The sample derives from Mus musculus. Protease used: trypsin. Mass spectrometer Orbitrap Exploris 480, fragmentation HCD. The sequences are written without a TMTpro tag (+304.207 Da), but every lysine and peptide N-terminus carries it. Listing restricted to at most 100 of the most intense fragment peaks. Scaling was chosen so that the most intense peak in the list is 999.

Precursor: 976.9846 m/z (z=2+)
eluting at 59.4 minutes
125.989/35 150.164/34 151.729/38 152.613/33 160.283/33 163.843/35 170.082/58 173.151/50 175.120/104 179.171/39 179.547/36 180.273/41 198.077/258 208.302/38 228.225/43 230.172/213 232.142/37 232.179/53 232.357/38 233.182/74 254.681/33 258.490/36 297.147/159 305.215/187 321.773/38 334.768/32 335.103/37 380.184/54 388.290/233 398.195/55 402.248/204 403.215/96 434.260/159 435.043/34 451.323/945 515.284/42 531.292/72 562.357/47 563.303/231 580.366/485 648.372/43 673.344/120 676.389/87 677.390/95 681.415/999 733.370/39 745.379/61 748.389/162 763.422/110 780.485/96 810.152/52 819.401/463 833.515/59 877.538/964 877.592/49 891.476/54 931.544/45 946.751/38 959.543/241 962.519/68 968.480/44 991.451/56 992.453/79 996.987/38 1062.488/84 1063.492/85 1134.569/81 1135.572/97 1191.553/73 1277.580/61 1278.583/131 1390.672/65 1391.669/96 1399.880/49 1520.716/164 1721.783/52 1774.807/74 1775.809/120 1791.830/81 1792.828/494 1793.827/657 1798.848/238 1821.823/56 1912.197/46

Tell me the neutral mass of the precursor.
With 1.00728 as the proton mass, (m/z − 1.00728) × 2 = 1951.955 Da.

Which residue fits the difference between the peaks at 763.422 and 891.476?
The interval measures 128.054 and matches glutamine (Q), residue mass 128.059.

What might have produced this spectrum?
EELSQAGDSSNEAVGR (near certain, 99%)

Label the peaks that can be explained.
y8 819.401
b2 563.303
y4 402.248
cleaved tag 305.215
b1 434.260
b4 763.422
y1 175.120
b8 isotope 1135.572
y14 isotope 1391.669
b3 676.389
y11 isotope 1063.492
y11 1062.488
b8 1134.569
y5 531.292
b6 962.519
y14 1390.672
y13 1277.580
y10 991.451
b5 891.476
precursor-NH3(2+) 968.480
y2 232.142

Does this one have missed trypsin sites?
No site was missed.